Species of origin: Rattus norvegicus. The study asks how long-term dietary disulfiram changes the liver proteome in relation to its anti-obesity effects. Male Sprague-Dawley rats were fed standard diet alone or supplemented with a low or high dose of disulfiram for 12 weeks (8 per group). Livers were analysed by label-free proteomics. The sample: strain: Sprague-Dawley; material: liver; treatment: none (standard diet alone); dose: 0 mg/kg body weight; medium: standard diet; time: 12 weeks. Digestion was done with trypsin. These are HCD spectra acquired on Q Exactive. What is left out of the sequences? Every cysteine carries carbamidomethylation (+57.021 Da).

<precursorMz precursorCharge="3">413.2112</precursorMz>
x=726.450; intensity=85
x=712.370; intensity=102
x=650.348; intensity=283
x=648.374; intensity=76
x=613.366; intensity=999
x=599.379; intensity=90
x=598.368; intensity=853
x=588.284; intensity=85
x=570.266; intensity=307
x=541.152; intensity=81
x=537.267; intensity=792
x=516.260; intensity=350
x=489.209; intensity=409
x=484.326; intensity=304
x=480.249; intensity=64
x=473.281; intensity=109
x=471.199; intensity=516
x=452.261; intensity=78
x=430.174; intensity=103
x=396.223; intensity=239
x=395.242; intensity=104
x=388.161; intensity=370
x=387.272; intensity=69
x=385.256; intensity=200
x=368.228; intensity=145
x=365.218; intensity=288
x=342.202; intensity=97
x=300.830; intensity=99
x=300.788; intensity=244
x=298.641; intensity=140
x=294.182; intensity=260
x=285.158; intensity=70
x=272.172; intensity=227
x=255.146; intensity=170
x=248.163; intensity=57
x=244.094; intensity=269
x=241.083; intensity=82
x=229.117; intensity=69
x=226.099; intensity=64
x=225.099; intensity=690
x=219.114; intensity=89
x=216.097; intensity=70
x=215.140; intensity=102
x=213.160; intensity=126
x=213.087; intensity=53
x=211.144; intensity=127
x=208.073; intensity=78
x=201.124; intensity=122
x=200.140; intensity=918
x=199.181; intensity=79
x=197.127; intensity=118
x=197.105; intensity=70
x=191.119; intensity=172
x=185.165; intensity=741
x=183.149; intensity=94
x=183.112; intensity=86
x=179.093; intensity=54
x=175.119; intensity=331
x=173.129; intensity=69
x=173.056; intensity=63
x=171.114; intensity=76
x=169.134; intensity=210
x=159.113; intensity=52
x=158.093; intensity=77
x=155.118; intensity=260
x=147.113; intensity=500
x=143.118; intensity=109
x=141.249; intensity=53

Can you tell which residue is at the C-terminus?
K, that is, lysine.

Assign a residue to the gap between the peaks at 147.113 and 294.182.
It works out to 147.069, which fits phenylalanine (F) (residue mass 147.068).

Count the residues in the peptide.
The peptide has 11 residues.

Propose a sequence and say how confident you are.
SHYTVLGDAFK
Certainty: 0.99

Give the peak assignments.
537.267 y5+, 225.099 b2+, 471.199 b4-H2O+, 147.113 y1+, 489.209 b4+, 388.161 b3+, 570.266 b5-H2O+, 365.218 y3+, 650.348 y6+, 244.094 internal GDA, 294.182 y2+, 183.112 y3++, 588.284 b5+, 197.105 a2+, 480.249 y4+
Likely co-fragmented peptide: VIEVLPR, charge 2, m/z 413.26; its peaks: 175.119 y1+, 213.160 b2+, 272.172 y2+, 342.202 b3+, 385.256 y3+, 484.326 y4+, 613.366 y5+, 726.450 y6+